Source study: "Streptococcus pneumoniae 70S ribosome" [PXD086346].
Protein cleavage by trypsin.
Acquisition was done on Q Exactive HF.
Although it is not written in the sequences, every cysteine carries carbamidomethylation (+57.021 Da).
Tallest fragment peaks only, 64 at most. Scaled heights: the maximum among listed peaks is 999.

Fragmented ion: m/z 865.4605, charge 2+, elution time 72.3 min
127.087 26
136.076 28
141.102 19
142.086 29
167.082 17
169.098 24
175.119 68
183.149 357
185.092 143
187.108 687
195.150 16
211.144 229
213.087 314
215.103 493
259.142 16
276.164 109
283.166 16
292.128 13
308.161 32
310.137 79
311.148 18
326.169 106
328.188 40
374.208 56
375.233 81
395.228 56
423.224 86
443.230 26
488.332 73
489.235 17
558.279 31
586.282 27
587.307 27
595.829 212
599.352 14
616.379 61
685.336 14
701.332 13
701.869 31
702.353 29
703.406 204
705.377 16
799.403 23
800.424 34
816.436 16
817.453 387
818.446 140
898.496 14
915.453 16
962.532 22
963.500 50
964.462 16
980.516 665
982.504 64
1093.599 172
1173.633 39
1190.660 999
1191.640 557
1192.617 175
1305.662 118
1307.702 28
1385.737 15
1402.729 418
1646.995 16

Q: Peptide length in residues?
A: 15 residues in total.

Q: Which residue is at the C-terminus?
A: That is arginine (R).

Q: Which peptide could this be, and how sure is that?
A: DVLPDPLYNSQLVTR
Assignment confidence: confident, 99%

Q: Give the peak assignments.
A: y10 = 1190.660, a2 = 187.108, y8 = 980.516, b2 = 215.103, y12 = 1402.729, y7 = 817.453, int(LP-CO) = 183.149, int(PD) = 213.087, int(LP) = 211.144, y10++ = 595.829, y6 = 703.406, y9 = 1093.599, int(PD-CO) = 185.092, y2 = 276.164, int(LPD) = 326.169, int(LPDP) = 423.224, y3 = 375.233, int(PDP) = 310.137, y1 = 175.119, y5 = 616.379, int(PLY) = 374.208, b3 = 328.188, y10-NH3 = 1173.633, y7-NH3 = 800.424, y12++ = 701.869, immonium Y = 136.076, int(DPLY) = 489.235, y2-NH3 = 259.142, y5-NH3 = 599.352

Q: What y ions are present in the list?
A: y1, y2, y3, y5, y6, y7, y8, y9, y10 and y12.

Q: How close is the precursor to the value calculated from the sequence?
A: theoretical_mz=865.4596; error=+1.0 ppm.